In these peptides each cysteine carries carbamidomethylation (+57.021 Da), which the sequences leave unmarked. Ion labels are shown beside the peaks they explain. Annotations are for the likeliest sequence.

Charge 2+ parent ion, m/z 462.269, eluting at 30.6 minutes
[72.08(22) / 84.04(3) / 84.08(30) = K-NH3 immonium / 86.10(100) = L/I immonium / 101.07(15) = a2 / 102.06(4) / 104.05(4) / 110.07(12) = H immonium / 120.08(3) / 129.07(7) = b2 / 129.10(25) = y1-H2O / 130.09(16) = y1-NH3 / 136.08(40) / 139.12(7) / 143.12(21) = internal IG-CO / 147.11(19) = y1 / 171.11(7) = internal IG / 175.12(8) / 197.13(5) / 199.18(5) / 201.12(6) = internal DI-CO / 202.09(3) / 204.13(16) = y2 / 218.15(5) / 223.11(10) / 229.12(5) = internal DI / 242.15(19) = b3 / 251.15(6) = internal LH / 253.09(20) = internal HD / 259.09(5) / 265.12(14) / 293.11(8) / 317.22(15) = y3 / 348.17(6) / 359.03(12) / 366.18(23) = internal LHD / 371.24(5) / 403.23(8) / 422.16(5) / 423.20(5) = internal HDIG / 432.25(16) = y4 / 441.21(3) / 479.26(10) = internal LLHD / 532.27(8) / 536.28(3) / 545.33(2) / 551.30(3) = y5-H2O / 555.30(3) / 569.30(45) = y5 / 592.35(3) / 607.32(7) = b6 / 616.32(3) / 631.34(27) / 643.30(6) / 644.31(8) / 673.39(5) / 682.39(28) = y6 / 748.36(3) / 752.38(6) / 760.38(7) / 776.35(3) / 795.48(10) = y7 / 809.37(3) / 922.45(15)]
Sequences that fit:
- GALLHDIGK: 99%
Theoretical neutral mass: 922.5236 Da | Cleavages seen: 7 of 8 | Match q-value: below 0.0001
Further peaks fit a co-eluting peptide: YEVEVER (2+), giving 175.12 y1 | 293.11 b2 | 403.23 y3 | 532.27 y4 | 631.34 y5 | 760.38 y6

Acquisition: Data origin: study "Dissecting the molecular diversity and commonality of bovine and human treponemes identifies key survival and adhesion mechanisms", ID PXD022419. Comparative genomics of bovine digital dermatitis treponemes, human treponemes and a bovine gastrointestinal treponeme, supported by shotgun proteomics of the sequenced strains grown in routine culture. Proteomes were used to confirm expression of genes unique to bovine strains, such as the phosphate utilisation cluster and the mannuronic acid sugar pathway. The sample: organism: Treponema phagedenis; material: cell pellet. Proteins were proteolysed with trypsin. Instrument: Q Exactive.